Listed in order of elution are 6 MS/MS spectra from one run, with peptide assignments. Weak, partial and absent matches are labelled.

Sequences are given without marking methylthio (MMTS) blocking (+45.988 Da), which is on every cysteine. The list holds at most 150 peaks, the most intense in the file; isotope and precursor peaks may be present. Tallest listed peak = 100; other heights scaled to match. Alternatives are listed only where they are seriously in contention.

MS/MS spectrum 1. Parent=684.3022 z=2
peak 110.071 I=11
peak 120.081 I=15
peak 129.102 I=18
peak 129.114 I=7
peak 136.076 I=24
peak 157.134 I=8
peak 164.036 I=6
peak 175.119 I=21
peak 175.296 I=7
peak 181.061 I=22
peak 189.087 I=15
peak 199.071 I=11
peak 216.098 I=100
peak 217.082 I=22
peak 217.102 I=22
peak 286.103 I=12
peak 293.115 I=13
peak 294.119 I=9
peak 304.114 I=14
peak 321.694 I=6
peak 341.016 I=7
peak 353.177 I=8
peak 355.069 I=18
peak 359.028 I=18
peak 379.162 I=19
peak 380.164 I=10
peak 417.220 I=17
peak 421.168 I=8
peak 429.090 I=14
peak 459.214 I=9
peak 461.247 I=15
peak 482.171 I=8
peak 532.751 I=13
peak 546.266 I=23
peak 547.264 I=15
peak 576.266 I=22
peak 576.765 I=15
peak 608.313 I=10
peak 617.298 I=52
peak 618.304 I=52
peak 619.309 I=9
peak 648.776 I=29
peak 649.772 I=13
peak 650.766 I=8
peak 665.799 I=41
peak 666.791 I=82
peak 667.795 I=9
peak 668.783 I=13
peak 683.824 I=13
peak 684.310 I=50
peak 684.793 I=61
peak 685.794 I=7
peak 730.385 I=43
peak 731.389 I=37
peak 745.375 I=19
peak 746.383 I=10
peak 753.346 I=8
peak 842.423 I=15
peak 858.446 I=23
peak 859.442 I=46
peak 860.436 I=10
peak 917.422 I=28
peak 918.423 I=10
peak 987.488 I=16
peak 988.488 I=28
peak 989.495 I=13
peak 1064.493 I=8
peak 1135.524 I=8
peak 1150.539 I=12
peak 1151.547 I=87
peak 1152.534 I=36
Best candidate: SESFGDHFSQAR
How sure: secure
Modified residues: none | Intensity explained: 19% | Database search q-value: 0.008 | Precursor neutral mass: 1366.590 Da
Peak identities: 110.071 immonium H; 120.081 immonium F; 129.114 immonium R; 175.119 y1+; 189.087 a2+; 199.071 b2-H2O+; 217.082 b2+; 286.103 b3-H2O+; 304.114 b3+; 459.214 y8++; 461.247 y4+; 532.751 y9++; 576.266 y10++; 576.765 y10++ 13C; 608.313 y5+; 745.375 y6+; 746.383 y6+ 13C; 917.422 y8+; 918.423 y8+ 13C; 1064.493 y9+

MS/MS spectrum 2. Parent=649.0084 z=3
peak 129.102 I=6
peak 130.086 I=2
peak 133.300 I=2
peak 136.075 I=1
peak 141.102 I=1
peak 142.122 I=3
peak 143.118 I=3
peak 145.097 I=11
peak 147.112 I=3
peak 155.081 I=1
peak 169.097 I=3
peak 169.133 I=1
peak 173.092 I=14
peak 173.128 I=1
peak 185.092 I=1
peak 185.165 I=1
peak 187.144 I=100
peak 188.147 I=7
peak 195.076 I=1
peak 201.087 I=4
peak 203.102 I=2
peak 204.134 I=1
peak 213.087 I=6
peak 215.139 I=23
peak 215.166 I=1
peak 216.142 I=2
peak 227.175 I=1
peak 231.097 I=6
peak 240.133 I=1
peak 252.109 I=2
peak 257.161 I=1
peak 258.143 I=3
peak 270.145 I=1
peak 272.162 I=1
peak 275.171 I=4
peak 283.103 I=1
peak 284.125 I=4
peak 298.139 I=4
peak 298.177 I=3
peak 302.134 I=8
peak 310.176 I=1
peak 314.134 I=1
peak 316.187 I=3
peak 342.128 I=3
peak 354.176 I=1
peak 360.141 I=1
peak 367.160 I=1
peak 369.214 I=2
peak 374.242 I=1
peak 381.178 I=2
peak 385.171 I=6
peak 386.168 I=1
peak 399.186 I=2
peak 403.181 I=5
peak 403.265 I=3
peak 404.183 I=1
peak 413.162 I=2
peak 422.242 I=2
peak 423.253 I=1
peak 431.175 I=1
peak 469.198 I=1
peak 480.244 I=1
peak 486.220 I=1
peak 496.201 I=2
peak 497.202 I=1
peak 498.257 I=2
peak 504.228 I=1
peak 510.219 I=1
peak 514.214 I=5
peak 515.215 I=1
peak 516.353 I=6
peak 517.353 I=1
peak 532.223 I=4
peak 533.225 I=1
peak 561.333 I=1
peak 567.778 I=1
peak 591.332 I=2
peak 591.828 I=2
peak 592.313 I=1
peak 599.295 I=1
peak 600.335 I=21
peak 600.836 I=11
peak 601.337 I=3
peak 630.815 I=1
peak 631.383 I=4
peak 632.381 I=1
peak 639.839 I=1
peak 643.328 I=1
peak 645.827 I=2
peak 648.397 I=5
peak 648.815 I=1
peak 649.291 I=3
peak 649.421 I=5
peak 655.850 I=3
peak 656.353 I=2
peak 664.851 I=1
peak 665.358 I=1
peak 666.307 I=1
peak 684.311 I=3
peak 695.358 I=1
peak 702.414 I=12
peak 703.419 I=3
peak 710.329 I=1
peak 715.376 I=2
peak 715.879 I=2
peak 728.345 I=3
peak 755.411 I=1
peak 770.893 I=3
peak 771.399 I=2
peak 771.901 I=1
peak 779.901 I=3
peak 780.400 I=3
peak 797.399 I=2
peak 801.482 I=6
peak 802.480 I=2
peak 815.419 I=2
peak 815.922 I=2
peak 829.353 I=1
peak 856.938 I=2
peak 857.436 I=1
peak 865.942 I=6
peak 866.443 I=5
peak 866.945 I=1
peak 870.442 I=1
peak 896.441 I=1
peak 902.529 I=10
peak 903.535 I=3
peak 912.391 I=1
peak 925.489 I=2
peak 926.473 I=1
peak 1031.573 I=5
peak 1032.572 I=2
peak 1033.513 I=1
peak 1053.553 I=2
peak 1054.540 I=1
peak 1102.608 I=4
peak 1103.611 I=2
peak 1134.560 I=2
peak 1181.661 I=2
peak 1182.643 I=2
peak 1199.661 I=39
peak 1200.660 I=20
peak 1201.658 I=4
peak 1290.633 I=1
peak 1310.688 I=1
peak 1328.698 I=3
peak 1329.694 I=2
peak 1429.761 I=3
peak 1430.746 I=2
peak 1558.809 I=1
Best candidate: TITAETEPAETVADLKQK
How sure: secure
Modified residues: none | Intensity explained: 80% | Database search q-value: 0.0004 | Precursor neutral mass: 1944.003 Da
Peak identities: 129.102 y1-H2O+; 130.086 y1-NH3+; 141.102 int(PA-CO); 145.097 int(TA-CO); 147.112 y1+; 155.081 int(TA-H2O); 169.097 int(PA); 173.092 int(TA); 187.144 a2+; 188.147 a2+ 13C; 201.087 int(AE); 203.102 int(ET-CO); 213.087 int(ET-H2O); 215.139 b2+; 216.142 b2+ 13C; 231.097 int(ET); 257.161 y2-H2O+; 258.143 y2-NH3+; 272.162 int(TVA); 275.171 y2+; 284.125 int(TAE-H2O); 298.139 int(EPA); 298.177 b3-H2O+; 302.134 int(TAE); 316.187 b3+; 342.128 int(ETE-H2O); 360.141 int(ETE); 369.214 b4-H2O+; 399.186 int(TEPA); 403.181 int(TAET); 403.265 y3+; 404.183 int(TAET) 13C; 431.175 int(AETE); 498.257 b5-H2O+; 516.353 y4+; 517.353 y4+ 13C; 591.332 y11-H2O++; 600.335 y11++; 600.836 y11++ 13C; 601.337 y11++ 13C2; 643.328 precursor-NH3+++; 655.850 y12-H2O++; 656.353 y12-H2O++ 13C; 664.851 y12++; 665.358 y12++ 13C; 702.414 y6+; 703.419 y6+ 13C; 715.376 y13++; 715.879 y13++ 13C; 728.345 b7-H2O+; 770.893 y14-H2O++; 771.399 y14-H2O++ 13C; 771.901 y14-H2O++ 13C2; 779.901 y14++; 780.400 y14++ 13C; 801.482 y7+; 802.480 y7+ 13C; 815.419 y15++; 815.922 y15++ 13C; 856.938 y16-H2O++; 857.436 y16-H2O++ 13C; 865.942 y16++; 866.443 y16++ 13C; 866.945 y16++ 13C2; 896.441 b9-H2O+; 902.529 y8+; 903.535 y8+ 13C; 1031.573 y9+; 1032.572 y9+ 13C; 1102.608 y10+; 1103.611 y10+ 13C; 1181.661 y11-H2O+; 1182.643 y11-NH3+; 1199.661 y11+; 1200.660 y11+ 13C; 1201.658 y11+ 13C2; 1310.688 y12-H2O+; 1328.698 y12+; 1329.694 y12+ 13C; 1429.761 y13+

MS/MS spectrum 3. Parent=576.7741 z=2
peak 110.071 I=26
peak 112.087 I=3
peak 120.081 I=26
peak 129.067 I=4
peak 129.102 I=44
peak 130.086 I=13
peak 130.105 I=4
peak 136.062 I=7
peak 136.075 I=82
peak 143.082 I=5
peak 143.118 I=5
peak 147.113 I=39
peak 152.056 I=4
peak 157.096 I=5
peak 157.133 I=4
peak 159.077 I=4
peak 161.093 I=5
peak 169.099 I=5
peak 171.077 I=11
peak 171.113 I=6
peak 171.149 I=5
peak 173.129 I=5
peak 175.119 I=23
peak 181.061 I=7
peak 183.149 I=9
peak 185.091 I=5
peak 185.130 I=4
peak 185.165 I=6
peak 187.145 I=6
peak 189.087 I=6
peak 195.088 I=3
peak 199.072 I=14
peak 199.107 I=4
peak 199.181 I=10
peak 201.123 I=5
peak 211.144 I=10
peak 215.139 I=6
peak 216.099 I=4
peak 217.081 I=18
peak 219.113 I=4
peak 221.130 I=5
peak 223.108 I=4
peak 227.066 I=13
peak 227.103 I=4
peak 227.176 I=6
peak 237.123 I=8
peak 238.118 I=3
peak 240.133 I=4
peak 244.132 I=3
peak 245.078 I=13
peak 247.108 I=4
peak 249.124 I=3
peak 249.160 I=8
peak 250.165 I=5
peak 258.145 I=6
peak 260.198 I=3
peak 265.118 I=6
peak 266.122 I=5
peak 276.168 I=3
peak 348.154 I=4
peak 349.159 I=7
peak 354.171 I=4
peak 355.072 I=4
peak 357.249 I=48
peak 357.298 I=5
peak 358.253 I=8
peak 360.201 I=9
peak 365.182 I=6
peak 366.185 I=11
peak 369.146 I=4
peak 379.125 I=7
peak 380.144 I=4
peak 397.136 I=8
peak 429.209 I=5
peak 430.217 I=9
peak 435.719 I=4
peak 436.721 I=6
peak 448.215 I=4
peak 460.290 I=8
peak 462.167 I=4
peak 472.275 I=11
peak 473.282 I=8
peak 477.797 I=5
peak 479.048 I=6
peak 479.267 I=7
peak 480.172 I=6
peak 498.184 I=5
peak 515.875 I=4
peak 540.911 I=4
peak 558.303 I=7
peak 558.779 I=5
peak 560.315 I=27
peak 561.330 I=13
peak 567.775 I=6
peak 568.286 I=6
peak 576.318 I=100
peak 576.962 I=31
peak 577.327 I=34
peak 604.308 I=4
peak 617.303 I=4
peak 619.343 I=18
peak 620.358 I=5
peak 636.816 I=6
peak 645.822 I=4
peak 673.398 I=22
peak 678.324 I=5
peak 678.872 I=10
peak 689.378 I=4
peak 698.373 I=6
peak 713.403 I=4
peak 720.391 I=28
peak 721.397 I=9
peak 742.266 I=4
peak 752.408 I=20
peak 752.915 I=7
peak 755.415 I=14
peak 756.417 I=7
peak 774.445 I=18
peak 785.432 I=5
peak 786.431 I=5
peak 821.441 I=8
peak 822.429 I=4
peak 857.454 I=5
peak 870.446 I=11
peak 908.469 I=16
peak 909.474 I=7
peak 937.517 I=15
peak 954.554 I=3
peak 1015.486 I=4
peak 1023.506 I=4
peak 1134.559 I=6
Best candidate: EDSTTFDPIK
How sure: secure
Modified residues: none | Intensity explained: 25% | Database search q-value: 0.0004 | Precursor neutral mass: 1151.534 Da
Peak identities: 120.081 immonium F; 129.102 y1-H2O+; 130.086 y1-NH3+; 130.105 y1-H2O+ 13C; 147.113 y1+; 217.081 a2+; 227.066 b2-H2O+; 245.078 b2+; 260.198 y2+; 357.249 y3+; 358.253 y3+ 13C; 472.275 y4+; 619.343 y5+; 720.391 y6+; 721.397 y6+ 13C; 821.441 y7+; 908.469 y8+; 909.474 y8+ 13C; 1023.506 y9+

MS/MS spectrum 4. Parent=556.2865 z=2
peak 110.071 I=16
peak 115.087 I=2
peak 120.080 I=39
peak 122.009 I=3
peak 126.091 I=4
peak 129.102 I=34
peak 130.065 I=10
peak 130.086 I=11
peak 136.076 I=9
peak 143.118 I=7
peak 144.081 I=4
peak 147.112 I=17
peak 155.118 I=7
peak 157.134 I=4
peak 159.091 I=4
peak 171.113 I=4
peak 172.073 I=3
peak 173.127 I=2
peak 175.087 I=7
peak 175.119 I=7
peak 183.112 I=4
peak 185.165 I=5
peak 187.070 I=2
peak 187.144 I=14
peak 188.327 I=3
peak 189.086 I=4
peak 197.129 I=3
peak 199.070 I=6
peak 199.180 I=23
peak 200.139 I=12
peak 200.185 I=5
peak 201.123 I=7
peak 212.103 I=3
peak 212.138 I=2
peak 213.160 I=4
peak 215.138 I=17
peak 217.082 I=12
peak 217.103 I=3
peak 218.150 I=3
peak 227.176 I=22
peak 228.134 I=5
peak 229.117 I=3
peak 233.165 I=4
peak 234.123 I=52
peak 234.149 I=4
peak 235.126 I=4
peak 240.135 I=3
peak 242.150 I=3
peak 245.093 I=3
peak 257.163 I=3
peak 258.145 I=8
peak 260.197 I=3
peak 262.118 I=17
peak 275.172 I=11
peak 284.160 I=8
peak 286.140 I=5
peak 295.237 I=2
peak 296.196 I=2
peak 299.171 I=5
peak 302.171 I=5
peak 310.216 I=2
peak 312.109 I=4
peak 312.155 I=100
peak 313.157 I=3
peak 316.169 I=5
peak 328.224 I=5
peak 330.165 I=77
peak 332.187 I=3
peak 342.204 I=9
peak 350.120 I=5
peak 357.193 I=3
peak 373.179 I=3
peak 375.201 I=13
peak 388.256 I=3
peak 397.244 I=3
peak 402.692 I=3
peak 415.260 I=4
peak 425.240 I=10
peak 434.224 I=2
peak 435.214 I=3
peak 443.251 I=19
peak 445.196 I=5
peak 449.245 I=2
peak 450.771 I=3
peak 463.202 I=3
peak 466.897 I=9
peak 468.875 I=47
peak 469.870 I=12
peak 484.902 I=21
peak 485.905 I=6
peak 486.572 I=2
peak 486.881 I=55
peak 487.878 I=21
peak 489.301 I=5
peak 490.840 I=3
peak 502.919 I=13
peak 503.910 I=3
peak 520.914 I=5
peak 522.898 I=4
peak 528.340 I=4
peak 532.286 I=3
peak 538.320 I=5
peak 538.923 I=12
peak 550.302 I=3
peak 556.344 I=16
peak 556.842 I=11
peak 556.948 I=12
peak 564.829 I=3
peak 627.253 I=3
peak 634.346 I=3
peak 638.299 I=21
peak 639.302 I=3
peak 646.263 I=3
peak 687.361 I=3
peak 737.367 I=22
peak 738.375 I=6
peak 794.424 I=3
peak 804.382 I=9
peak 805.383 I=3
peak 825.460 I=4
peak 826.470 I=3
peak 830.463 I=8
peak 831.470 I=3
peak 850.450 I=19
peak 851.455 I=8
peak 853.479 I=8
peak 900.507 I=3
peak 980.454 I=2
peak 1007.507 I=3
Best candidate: NFLVCTLQK
How sure: secure
Modified residues: only the fixed ones | Intensity explained: 25% | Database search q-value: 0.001 | Precursor neutral mass: 1110.558 Da
Peak identities: 120.080 immonium F; 129.102 y1-H2O+; 130.086 y1-NH3+; 147.112 y1+; 234.123 a2+; 235.126 a2+ 13C; 245.093 b2-NH3+; 258.145 y2-NH3+; 262.118 b2+; 275.172 y2+; 350.120 int(VCT); 357.193 b3-H2O+; 375.201 b3+; 388.256 y3+; 463.202 int(LVCT); 489.301 y4+; 638.299 y5+; 639.302 y5+ 13C; 737.367 y6+; 738.375 y6+ 13C; 850.450 y7+; 851.455 y7+ 13C

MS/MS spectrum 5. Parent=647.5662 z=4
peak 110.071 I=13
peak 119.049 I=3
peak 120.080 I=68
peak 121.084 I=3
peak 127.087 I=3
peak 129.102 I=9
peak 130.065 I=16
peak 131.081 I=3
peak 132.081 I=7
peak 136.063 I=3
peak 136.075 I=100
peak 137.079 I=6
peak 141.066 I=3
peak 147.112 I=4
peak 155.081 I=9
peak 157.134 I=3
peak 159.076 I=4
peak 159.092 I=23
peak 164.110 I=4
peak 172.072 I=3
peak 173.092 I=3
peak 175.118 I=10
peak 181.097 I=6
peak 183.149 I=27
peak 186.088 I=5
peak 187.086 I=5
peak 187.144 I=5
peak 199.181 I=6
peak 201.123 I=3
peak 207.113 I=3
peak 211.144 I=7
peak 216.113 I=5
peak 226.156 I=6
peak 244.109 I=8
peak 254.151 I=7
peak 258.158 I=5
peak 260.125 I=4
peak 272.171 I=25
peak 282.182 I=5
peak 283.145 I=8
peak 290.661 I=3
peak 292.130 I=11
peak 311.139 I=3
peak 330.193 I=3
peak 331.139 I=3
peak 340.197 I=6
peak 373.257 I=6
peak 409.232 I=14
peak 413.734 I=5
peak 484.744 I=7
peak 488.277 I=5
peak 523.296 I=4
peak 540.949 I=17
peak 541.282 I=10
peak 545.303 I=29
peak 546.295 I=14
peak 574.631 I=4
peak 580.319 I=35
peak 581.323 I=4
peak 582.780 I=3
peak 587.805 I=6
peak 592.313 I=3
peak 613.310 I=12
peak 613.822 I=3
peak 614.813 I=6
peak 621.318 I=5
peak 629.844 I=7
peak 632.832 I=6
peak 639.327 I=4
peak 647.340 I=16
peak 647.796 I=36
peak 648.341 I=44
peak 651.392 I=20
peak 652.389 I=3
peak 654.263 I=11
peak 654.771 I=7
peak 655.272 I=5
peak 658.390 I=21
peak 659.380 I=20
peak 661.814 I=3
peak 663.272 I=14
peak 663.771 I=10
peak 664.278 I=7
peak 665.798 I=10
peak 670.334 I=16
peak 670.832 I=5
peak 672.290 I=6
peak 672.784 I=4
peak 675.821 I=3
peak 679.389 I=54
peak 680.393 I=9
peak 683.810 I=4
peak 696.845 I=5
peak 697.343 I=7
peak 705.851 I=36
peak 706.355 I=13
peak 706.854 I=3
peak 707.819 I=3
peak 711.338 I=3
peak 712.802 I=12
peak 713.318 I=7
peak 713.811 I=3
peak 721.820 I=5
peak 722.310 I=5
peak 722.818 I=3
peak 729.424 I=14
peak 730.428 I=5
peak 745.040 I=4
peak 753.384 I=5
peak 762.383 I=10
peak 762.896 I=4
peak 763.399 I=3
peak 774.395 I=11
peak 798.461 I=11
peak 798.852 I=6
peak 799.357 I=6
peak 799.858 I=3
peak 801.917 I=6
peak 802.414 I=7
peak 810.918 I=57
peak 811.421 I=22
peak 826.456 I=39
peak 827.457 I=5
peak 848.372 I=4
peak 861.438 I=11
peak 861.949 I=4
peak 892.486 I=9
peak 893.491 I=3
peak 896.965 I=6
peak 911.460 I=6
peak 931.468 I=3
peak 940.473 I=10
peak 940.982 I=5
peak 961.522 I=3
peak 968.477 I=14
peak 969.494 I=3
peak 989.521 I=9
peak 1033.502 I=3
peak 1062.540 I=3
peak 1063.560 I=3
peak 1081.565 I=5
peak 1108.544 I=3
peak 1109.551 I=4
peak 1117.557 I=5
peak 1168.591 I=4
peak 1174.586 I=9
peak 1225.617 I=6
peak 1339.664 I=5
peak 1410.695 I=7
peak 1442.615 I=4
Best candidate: GFIHVDDHCATTVPGVYAIGDVVR
How sure: probable
Modified residues: only the fixed ones | Intensity explained: 26% | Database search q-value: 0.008 | Precursor neutral mass: 2586.236 Da
Peak identities: 110.071 immonium H; 120.080 immonium F; 121.084 immonium F 13C; 136.075 immonium Y; 137.079 immonium Y 13C; 175.118 y1+; 187.086 b2-H2O+; 254.151 int(VPG); 373.257 y3+; 488.277 y4+; 545.303 y5+; 658.390 y6+; 663.272 b12-H2O++; 663.771 b12-H2O++ 13C; 664.278 b12-H2O++ 13C2; 672.290 b12++; 712.802 b13-H2O++; 721.820 b13++; 729.424 y7+; 730.428 y7+ 13C; 798.852 b15++; 799.357 b15++ 13C; 799.858 b15++ 13C2; 848.372 b16++; 892.486 y8+; 893.491 y8+ 13C; 1442.615 b13+

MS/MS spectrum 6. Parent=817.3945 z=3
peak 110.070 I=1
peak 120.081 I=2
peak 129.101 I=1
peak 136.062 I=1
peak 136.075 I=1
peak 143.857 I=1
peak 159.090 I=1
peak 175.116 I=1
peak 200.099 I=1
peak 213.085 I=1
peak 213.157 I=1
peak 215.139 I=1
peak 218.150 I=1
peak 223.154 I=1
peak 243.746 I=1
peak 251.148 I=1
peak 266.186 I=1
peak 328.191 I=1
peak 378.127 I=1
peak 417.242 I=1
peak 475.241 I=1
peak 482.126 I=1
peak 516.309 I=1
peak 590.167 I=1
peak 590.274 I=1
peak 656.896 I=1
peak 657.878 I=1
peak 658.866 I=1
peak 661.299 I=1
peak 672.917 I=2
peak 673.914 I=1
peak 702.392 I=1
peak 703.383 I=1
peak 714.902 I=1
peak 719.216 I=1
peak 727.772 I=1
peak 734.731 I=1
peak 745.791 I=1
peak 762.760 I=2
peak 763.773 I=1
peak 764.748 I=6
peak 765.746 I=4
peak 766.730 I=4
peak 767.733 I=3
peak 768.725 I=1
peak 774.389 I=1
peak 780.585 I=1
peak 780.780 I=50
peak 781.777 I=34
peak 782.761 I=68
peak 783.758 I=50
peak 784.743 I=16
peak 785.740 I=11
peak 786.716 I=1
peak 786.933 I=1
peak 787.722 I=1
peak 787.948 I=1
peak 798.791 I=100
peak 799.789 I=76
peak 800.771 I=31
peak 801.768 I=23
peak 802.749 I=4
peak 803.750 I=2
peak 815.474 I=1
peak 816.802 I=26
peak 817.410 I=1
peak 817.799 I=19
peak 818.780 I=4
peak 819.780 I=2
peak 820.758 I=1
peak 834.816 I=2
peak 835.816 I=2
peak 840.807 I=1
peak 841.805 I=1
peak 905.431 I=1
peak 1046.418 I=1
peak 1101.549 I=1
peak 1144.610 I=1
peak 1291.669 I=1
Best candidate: LTPNNCDELLFDDVLWVAQAK
How sure: uncertain
Precursor neutral mass: 2449.162 Da
Peak identities: 120.081 immonium F; 129.101 y1-H2O+; 159.090 immonium W; 215.139 b2+; 218.150 y2+; 417.242 y4+; 516.309 y5+; 702.392 y6+; 815.474 y7+; 1046.418 b9+; 1144.610 y10+; 1291.669 y11+

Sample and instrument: Proteolysis was carried out with trypsin. The spectra come from Orbitrap Exploris 480, and fragmentation was by HCD.